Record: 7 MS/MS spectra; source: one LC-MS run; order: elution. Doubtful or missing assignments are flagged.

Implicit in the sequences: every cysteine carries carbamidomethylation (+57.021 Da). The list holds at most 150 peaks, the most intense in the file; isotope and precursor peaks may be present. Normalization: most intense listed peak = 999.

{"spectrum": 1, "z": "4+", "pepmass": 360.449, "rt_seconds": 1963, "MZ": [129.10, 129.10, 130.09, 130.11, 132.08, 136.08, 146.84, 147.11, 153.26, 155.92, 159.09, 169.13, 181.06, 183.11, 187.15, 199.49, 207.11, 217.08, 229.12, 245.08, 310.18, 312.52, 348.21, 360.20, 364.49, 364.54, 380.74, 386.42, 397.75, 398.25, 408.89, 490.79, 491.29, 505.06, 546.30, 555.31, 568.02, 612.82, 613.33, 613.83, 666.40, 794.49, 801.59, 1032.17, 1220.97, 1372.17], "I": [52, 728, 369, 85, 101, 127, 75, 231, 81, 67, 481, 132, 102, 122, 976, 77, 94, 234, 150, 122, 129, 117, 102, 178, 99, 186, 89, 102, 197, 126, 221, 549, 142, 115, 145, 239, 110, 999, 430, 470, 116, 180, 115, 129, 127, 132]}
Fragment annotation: y1+ +K = 147.11, y2+ +Y = 310.18, y5+ +RVT = 666.40, y6+ +K = 794.49, y6++ = 397.75, y7++ +W = 490.79, y8++ +E = 555.31, y9++ +D = 612.82, y9+++ = 408.89, y1-H2O+ = 129.10, y1-NH3+ = 130.09, y8-H2O++ = 546.30, a2+ = 187.15, DE-CO internal = 217.08, LD internal = 229.12, DE internal = 245.08, Y immonium = 136.08, W immonium = 159.09, y1-H2O+ isotope = 130.11, y6++ isotope = 398.25, y7++ isotope = 491.29, y9++ isotope = 613.33, y9++ 2nd isotope = 613.83
Peptide: TLDEWKRVTYK (99%)

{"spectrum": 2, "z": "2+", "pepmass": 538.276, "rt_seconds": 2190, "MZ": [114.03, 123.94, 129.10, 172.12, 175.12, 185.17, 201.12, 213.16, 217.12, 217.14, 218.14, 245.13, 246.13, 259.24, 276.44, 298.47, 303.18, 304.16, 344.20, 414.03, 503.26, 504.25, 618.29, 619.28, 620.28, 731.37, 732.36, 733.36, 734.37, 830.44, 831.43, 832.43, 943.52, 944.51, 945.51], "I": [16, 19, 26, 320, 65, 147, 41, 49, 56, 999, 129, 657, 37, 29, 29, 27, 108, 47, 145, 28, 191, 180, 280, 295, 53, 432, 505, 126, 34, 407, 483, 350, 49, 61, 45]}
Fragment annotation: y1+ +R = 175.12, y2+ +Q[Deamidated] = 304.16, y4+ +AE = 504.25, y5+ +D = 619.28, y6+ +L = 732.36, y7+ +V = 831.43, y8+ +L = 944.51, b2+ +ML = 245.13, b3+ +V = 344.20, a2+ = 217.14, LV-CO internal = 185.17, LV internal = 213.16, a2+ isotope = 218.14, b2+ isotope = 246.13, y5+ isotope = 620.28, y7+ isotope = 832.43, y8+ isotope = 945.51
Peptide: MLVLDAEQ[Deamidated]R (98%)

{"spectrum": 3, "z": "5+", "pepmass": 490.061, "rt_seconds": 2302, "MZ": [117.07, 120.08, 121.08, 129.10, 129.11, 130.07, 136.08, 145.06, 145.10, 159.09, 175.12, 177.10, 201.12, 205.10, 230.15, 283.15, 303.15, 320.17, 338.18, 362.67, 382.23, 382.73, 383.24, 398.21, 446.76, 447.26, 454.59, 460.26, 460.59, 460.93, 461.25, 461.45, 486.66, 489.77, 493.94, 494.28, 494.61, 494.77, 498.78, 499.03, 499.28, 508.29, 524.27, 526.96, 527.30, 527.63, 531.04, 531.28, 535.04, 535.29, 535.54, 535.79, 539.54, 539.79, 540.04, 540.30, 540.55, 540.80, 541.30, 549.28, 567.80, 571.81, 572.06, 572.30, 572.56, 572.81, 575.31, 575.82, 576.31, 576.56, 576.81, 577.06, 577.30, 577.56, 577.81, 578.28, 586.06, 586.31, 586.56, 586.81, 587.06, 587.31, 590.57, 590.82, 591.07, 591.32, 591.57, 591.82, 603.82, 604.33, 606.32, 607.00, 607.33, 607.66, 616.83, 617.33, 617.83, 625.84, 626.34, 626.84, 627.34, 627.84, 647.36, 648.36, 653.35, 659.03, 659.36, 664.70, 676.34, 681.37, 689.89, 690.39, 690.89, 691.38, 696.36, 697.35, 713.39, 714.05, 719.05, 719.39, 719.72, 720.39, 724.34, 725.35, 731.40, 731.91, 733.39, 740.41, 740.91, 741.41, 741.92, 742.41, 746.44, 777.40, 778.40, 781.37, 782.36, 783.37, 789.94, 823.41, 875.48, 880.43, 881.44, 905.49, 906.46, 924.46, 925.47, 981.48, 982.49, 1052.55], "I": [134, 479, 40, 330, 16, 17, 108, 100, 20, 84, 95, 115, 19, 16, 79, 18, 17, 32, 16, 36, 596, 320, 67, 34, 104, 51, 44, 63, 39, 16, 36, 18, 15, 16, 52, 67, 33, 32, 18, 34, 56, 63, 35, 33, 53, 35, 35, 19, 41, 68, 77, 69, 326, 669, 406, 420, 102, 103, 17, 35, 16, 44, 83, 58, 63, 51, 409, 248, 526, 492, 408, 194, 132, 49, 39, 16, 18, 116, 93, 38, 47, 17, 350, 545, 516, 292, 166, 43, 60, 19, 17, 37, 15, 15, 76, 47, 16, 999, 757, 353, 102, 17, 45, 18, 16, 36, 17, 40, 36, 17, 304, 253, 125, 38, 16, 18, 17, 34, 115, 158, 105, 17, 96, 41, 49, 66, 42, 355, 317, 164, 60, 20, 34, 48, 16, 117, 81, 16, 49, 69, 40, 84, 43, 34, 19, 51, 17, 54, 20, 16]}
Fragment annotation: y1+ +R = 175.12, y2+ +Y = 338.18, y4+ +AV = 508.29, y6++ +VR = 382.23, y7++ +E = 446.76, y8++ +W = 539.79, y9++ +A = 575.31, y10++ +T = 625.84, y11++ +K = 689.89, y11+++ = 460.26, y12++ +T = 740.41, y12+++ = 493.94, y13++ +V = 789.94, y13+++ = 526.96, y16+++ +RQE = 664.70, y17+++ +Y = 719.05, y18^5 +F = 461.25, b2+ +SG = 145.06, y2-H2O+ = 320.17, y5-NH3+ = 647.36, y6-NH3+ = 746.44, y7-NH3+ = 875.48, y8-NH3++ = 531.28, y10-H2O++ = 616.83, y11-NH3++ = 681.37, y12-H2O++ = 731.40, b12-NH3++ = 676.34, a2+ = 117.07, p-NH3^5 = 486.66, GF-CO internal = 177.10, VT internal = 201.12, GF internal = 205.10, TK internal = 230.15, GFYR internal = 524.27, F immonium = 120.08, R immonium = 129.11, Y immonium = 136.08, W immonium = 159.09, F immonium isotope = 121.08, y6++ isotope = 382.73, y6++ 2nd isotope = 383.24, y7++ isotope = 447.26, y11+++ isotope = 460.59, y11+++ 2nd isotope = 460.93, y18^5 isotope = 461.45, y12+++ isotope = 494.28, y12+++ 2nd isotope = 494.61, y13+++ isotope = 527.30, y8++ isotope = 540.30, y8++ 2nd isotope = 540.80, y8++ 3rd isotope = 541.30, y9++ isotope = 575.82, y10-H2O++ isotope = 617.33, y10++ isotope = 626.34, y10++ 2nd isotope = 626.84, y10++ 3rd isotope = 627.34, y11++ isotope = 690.39, y11++ 2nd isotope = 690.89, y17+++ isotope = 719.39, y17+++ 2nd isotope = 719.72, y12-H2O++ isotope = 731.91, y12++ isotope = 740.91, y12++ 2nd isotope = 741.41, y12++ 3rd isotope = 741.92
Peptide: SGFYRQEVTKTAWEVRAVYR (99%)

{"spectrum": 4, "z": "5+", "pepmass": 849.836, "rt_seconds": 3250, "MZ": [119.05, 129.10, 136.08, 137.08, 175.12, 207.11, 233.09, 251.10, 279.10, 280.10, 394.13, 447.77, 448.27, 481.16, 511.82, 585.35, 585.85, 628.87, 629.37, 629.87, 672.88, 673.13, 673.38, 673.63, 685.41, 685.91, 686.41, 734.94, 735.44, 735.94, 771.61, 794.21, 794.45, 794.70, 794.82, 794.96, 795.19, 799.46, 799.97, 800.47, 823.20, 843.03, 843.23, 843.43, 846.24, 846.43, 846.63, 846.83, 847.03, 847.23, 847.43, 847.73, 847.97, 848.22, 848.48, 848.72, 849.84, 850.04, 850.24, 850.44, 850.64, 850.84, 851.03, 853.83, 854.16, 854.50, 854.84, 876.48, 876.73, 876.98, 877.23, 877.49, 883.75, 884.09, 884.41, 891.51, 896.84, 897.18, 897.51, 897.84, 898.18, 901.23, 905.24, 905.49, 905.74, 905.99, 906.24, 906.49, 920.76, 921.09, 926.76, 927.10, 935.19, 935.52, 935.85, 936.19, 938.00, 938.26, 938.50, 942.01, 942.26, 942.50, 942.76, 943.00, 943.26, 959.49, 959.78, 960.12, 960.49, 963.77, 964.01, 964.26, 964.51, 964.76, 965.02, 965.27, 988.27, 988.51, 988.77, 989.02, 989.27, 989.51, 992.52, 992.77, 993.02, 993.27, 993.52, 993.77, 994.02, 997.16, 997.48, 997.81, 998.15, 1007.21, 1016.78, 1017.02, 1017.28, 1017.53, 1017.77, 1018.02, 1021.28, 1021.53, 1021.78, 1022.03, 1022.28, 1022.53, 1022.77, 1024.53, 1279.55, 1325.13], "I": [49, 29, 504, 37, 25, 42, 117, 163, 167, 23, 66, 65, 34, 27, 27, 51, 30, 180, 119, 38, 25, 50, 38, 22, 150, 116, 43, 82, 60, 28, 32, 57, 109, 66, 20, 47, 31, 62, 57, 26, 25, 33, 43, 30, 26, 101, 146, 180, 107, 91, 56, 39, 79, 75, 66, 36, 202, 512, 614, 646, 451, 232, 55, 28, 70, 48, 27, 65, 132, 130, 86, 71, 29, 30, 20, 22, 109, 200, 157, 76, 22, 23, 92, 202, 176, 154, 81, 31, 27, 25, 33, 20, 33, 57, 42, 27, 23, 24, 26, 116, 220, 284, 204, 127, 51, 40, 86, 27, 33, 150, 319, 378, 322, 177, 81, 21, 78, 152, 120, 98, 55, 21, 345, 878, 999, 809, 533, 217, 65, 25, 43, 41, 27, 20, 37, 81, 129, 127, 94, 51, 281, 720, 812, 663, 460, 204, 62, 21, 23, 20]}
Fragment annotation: y1+ +R = 175.12, y8++ = 447.77, y9++ +K = 511.82, y10++ +F = 585.35, y11++ +S = 628.87, y12++ +L = 685.41, y13++ +V = 734.94, y14++ +E = 799.46, y21+++ = 853.83, y22+++ +E = 896.84, y23+++ +D = 935.19, b2+ +YD = 279.10, b3+ +D = 394.13, b4+ +S = 481.16, a2+ = 251.10, p-H2O^5 = 846.24, p-NH3^5 = 846.43, p^5 = 849.84, Y immonium = 136.08, Y immonium isotope = 137.08, b2+ isotope = 280.10, y8++ isotope = 448.27, y10++ isotope = 585.85, y11++ isotope = 629.37, y11++ 2nd isotope = 629.87, y12++ isotope = 685.91, y12++ 2nd isotope = 686.41, y13++ isotope = 735.44, y13++ 2nd isotope = 735.94, y14++ isotope = 799.97, y14++ 2nd isotope = 800.47, p-NH3^5 isotope = 846.63, p-NH3^5 2nd isotope = 846.83, p-NH3^5 3rd isotope = 847.03, p^5 isotope = 850.04, p^5 2nd isotope = 850.24, p^5 3rd isotope = 850.44, y21+++ isotope = 854.16, y21+++ 2nd isotope = 854.50, y21+++ 3rd isotope = 854.84, y22+++ isotope = 897.18, y22+++ 2nd isotope = 897.51, y22+++ 3rd isotope = 897.84, y23+++ isotope = 935.52, y23+++ 2nd isotope = 935.85, y23+++ 3rd isotope = 936.19
Peptide: YDDSFDDVDRTLDEWKRVTYKEVLSFKPPRQLGAR (90%)

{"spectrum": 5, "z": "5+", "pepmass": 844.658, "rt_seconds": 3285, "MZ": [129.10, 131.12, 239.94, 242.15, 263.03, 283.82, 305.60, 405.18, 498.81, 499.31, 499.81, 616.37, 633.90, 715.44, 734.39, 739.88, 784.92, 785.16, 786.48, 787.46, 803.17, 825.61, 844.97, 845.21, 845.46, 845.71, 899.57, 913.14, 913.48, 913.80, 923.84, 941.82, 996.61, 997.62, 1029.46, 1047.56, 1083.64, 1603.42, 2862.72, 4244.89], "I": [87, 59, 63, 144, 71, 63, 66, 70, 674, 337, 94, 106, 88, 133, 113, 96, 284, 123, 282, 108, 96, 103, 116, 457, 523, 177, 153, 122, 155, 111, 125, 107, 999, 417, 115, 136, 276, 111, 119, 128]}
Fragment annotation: y5+ = 616.37, y6+ +V = 715.44, y7+ +A = 786.48, y8+ +L = 899.57, y9+ +P = 996.61, y9++ = 498.81, y10+ +S = 1083.64, b2+ +LQ = 242.15, y1-H2O+ = 129.10, y9++ isotope = 499.31, y9++ 2nd isotope = 499.81, y9+ isotope = 997.62
Peptide: LQSDEAKNYMKGLPELEKKDFASILTNASPLAVNLLEK with an M+1 precursor (60%); alternatively anything else (40%)

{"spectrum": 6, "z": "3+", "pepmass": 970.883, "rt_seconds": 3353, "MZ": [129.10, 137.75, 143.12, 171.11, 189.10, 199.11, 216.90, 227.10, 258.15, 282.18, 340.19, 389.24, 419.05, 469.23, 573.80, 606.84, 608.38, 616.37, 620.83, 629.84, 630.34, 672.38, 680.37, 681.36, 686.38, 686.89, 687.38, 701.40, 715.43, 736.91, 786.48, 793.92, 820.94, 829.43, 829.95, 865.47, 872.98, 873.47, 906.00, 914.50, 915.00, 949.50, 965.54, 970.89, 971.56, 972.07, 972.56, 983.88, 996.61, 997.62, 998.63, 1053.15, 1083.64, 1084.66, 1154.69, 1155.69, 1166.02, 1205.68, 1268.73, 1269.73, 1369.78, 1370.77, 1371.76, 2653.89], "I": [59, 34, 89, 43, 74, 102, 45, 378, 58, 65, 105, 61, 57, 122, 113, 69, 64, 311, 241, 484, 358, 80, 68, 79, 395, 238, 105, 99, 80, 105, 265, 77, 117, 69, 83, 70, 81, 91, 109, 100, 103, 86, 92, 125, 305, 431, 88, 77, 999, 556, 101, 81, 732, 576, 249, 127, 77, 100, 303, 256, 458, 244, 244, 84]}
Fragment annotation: y3+ +LEK = 389.24, y5+ +NL = 616.37, y6+ +V = 715.43, y7+ +A = 786.48, y9+ +PL = 996.61, y10+ +S = 1083.64, y11+ +A = 1154.69, y12+ +N = 1268.73, y13+ +T = 1369.78, b2+ +GL = 171.11, b17++ = 914.50, y1-H2O+ = 129.10, y2-H2O+ = 258.15, b17-NH3++ = 906.00, b18-NH3++ = 949.50, a2+ = 143.12, p+++ = 970.89, PE-CO internal = 199.11, PE internal = 227.10, PLA internal = 282.18, LPE internal = 340.19, PELE internal = 469.23, PLAVNL internal = 608.38, b17++ isotope = 915.00, y9+ isotope = 997.62, y9+ 2nd isotope = 998.63, y11+ isotope = 1155.69, y12+ isotope = 1269.73, y13+ isotope = 1370.77
Peptide: GLPELEKKDFASILTNASPLAVNLLEK (90%)

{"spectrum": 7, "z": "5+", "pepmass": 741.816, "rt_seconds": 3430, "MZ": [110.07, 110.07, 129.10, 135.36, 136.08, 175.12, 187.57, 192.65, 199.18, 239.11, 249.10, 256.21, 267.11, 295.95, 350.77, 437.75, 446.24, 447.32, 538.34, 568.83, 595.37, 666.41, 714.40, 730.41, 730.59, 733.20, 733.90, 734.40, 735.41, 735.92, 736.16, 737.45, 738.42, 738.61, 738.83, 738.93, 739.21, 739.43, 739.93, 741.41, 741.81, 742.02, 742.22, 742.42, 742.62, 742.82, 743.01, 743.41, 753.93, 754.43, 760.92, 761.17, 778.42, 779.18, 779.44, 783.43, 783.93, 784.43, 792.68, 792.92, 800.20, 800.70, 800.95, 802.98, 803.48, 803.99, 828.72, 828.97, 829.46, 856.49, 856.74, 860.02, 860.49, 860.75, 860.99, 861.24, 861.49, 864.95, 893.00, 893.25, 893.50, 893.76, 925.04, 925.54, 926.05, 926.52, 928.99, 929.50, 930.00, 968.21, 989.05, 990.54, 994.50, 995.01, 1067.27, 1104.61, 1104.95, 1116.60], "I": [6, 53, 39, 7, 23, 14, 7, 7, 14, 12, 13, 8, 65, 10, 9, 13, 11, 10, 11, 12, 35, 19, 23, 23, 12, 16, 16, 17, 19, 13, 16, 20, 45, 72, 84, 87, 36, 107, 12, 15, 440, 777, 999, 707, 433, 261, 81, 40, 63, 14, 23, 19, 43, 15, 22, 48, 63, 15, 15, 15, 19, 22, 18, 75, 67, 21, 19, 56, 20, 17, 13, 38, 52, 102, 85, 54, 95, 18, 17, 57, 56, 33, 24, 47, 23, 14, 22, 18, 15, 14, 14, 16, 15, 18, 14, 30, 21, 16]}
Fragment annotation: y1+ +R = 175.12, y4+ +IIH = 538.34, y5+ +G = 595.37, y6+ +A = 666.41, y7+ +A = 737.45, y8++ +H = 437.75, y14++ = 802.98, y16++ +ML = 925.04, y30^5 = 714.40, b2+ +HE = 267.11, b12++ = 733.90, b13++ +V = 783.43, b14++ +Y = 864.95, b15++ +Q = 928.99, b16++ +M = 994.50, b2-H2O+ = 249.10, a2+ = 239.11, p-NH3^5 = 738.42, p^5 = 741.81, H immonium = 110.07, Y immonium = 136.08, b12++ isotope = 734.40, p^5 isotope = 742.02, p^5 2nd isotope = 742.22, p^5 3rd isotope = 742.42, b13++ isotope = 783.93, b13++ 2nd isotope = 784.43, y14++ isotope = 803.48, y14++ 2nd isotope = 803.99, y16++ isotope = 925.54, y16++ 2nd isotope = 926.05, b16++ isotope = 995.01
Peptide: HEKLGEDRIQFLVYQMLKGLRYIHAAGIIHR (90%)

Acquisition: Species of origin: Homo sapiens. The digest was prepared with trypsin. The data were collected using HCD fragmentation.